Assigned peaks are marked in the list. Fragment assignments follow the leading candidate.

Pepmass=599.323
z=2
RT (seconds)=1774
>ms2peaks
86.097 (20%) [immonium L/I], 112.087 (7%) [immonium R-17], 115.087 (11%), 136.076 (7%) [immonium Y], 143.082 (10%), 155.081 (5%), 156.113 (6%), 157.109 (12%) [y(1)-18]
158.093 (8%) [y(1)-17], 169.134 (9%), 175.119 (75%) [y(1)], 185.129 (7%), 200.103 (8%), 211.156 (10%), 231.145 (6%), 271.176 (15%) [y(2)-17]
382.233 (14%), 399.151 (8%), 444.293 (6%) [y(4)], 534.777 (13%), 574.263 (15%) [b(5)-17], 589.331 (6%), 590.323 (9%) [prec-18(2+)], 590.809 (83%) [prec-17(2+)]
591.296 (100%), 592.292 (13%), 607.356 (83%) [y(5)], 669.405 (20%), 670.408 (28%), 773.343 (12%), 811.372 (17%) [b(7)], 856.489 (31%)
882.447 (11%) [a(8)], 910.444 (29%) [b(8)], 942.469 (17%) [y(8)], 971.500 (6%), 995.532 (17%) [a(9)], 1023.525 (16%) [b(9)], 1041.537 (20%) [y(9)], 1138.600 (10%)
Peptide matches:
  RVGYDYGVIR: 99%
Molecular formula: C54H84N16O15
Monoisotopic mass: 1196.6302 Da
Explained intensity: 58%
Protein: Ribosome hibernation promoting factor (hpf, Q0RR58)
Protein positions: 223-232
Taxon: Frankia alni
Stretches of unproven order: G3-D5

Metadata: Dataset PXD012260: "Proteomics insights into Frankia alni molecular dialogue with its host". The biological source of the sample is Frankia alni ACN14a. Conditions of this sample: strain: ACN14a. The peptides come from proteins digested with trypsin. For these measurements the instrument was Q Exactive.